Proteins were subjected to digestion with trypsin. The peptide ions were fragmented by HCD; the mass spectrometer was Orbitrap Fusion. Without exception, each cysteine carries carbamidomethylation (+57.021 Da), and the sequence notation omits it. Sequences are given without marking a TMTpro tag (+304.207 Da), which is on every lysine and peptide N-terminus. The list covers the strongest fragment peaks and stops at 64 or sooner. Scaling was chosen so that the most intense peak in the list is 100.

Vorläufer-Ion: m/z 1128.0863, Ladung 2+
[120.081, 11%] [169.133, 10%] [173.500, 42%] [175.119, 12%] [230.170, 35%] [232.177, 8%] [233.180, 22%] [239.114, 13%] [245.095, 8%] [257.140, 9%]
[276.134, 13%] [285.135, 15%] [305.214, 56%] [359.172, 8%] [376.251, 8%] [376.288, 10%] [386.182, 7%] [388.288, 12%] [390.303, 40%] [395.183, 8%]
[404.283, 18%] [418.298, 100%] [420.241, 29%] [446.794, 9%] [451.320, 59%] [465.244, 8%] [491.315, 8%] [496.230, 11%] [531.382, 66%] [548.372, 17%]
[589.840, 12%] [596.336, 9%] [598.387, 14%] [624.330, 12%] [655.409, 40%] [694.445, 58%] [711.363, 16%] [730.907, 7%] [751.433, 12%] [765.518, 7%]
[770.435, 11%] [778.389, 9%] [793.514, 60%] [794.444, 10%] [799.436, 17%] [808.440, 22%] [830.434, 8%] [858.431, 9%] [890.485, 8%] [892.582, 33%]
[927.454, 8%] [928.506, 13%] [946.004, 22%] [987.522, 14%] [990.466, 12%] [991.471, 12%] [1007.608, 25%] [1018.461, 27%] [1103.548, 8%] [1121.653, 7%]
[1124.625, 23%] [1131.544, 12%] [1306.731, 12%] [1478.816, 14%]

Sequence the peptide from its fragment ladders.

The precursor sits at m/z 1128.0863 with charge 2+, so the neutral mass is 2254.158 Da.

The y ladder begins at 19.018 (water plus a proton) and is read from the C-terminus:
y1 451.320: +432.302 = K(+304.21)
y2 598.387: +147.067 = F
y3 655.409: +57.022 = G
y4 770.435: +115.026 = D
y6 928.506: +158.071 = tentatively A + S, or G + T, order unknown
y8 1124.625: +196.119 = tentatively P + V, order unknown
From the final y ion to the whole peptide (MH+): 1130.54 = a gap of unknown composition

We read the b series from the N-terminus, starting from a proton (1.007):
b1 420.241: +419.234 = D with the terminal +304.21
b3 624.330: +204.089 = tentatively F + G, order unknown
b4 711.363: +87.033 = S
b5 858.431: +147.068 = F
b6 1018.461: +160.030 = C(+57.02)
b7 1131.544: +113.083 = L/I

From these steps alone: D[204.089]SFCL[196.119][158.071]DGFK. Leu and Ile weigh the same, so both are written L.

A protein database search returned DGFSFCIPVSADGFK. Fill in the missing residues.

- GF: calculated 204.090, observed 204.089
- PV: calculated 196.121, observed 196.119
- SA: calculated 158.069, observed 158.071
Calculated mass 2254.159 Da; observed 2254.158 Da.

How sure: 99%
Fragment matches:
120.081	immonium F
305.214	tag ion
420.241	b(1)
451.320	y(1)
596.336	a(3)
598.387	y(2)
624.330	b(3)
655.409	y(3)
711.363	b(4)
770.435	y(4)
830.434	a(5)
858.431	b(5)
928.506	y(6)
990.466	a(6)
991.471	a(6) iso1
1018.461	b(6)
1103.548	a(7)
1124.625	y(8)
1131.544	b(7)